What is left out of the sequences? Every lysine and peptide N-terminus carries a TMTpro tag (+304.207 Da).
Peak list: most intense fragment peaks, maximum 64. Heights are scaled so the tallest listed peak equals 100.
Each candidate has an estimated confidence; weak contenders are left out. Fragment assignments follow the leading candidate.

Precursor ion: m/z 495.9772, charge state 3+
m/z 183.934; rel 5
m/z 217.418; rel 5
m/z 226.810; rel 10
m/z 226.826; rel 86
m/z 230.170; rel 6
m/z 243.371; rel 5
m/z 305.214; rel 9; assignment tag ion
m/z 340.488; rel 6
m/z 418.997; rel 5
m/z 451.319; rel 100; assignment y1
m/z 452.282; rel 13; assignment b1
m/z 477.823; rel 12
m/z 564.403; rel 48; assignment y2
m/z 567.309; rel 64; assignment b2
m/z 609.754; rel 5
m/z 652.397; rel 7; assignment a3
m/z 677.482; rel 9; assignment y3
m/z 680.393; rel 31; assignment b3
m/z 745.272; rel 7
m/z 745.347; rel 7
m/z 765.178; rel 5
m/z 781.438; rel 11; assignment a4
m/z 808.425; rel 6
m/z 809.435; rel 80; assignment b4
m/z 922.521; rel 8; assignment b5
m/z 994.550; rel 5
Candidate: FDIEIIK [95%]
Modifications: only the fixed ones
Precursor error: -0.1 ppm
Bonds covered: 6 of 6
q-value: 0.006
Observed mass: 1484.910 Da

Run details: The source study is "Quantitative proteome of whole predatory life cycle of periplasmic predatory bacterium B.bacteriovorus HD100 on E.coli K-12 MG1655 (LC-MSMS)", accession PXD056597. The sample under study is from Bdellovibrio bacteriovorus HD100. The sample: strain: HD100 and K-12 MG1655; material: cell pellet; genotype: wild type; medium: Ca/HEPES buffer. enzyme=trypsin. Which instrument? Orbitrap Fusion Lumos.